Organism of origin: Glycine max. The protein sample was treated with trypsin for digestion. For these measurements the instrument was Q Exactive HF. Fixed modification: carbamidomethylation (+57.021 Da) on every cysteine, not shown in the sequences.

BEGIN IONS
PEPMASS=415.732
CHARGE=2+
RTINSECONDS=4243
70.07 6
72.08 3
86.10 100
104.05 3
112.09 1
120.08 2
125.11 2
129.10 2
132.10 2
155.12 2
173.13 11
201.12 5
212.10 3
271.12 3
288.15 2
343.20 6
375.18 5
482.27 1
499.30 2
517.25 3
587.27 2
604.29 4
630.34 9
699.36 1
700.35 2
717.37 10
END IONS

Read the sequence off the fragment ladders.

With m/z 415.732 and charge 2+, the precursor has a neutral mass of 829.449 Da.

For the y series, read from the C-terminus and start from water plus a proton (19.018):
y1 132.10: +113.08 = L/I
y3 343.20: +211.10 = a gap consistent with N + P
y4 499.30: +156.10 = R
y5 630.34: +131.04 = M
y6 717.37: +87.03 = S
From the last y ion to the whole peptide (MH+): 113.09 = L/I

We read the b series from the N-terminus, starting from a proton (1.007):
b2 201.12: +200.11 = a gap consistent with L/I + S, or T + V
b? 699.36: +498.24 = residues not identified by this step
(MH+ - H2O) less the final b ion: 113.09 = L/I

What the steps support is LSMR[211.10]L; they leave the rest open. L stands for leucine or isoleucine, which have the same mass.

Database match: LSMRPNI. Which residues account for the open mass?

211.10 Da is PN, whose residues add up to 211.096.
Calculated mass 829.448 Da; observed 829.449 Da.

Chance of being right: 99%
Marked peaks:
132.10	y1
343.20	y3
499.30	y4
630.34	y5
717.37	y6
201.12	b2
699.36	b6
482.27	y4-NH3
700.35	y6-NH3
173.13	a2
212.10	internal PN
288.15	internal MR
375.18	internal SMR
70.07	imm(P)
86.10	imm(L/I)
104.05	imm(M)
112.09	imm(R-NH3)